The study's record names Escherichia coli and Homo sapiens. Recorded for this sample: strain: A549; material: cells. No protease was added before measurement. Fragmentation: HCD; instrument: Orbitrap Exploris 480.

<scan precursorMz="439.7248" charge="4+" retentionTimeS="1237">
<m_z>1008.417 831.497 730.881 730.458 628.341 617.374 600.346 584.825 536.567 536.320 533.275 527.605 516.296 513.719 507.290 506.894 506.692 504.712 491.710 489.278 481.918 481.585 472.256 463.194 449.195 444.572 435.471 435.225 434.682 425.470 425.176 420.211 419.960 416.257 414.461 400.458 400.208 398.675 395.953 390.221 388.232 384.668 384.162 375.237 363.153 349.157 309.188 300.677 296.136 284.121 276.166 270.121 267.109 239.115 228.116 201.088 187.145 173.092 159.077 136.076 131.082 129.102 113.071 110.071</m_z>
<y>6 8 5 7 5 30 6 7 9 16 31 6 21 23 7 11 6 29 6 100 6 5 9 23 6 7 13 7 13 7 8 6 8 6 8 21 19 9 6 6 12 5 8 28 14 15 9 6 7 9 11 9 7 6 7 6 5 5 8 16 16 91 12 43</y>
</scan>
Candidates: {"GTHEYHAETIKNVRT": "near certain, 99%"}
Modifications: none; Chemical formula: C75H118N24O25; Calculated monoisotopic mass: 1754.8700 Da; Mass error: +0.1 ppm; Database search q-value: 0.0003; Order not shown by the fragments: R14-T15
Marked peaks: y4 (489.278) | Imm-H (110.071) | y13 3+ (533.275) | y5 (617.374) | b9-H2O 2+ (504.712) | y3 (375.237) | b9 2+ (513.719) | b8 2+ (463.194) | y13 4+ isotope (400.458) | y9 2+ (516.296) | y13 4+ (400.208) | a2 (131.082) | Imm-Y (136.076) | b6 2+ (363.153) | precursor-NH3 4+ (435.471) | y2 (276.166) | y4-NH3 (472.256) | b7 2+ (398.675) | y5 2+ (309.188) | y7 (831.497) | b2 (159.077) | b4 (425.176) | internal HE (267.109) | y11 3+ (444.572) | y9-H2O 2+ (507.290) | b3 (296.136) | y14 4+ (425.470) | y10 2+ (584.825) | precursor-H2O 4+ (435.225) | y6 (730.458) | y10 3+ (390.221) | y7 2+ (416.257) | y5-NH3 (600.346) | y5-NH3 2+ (300.677) | b9-H2O (1008.417) | internal TH (239.115) | internal AE (201.088) | y12 2+ (730.881) | internal AE-CO (173.092)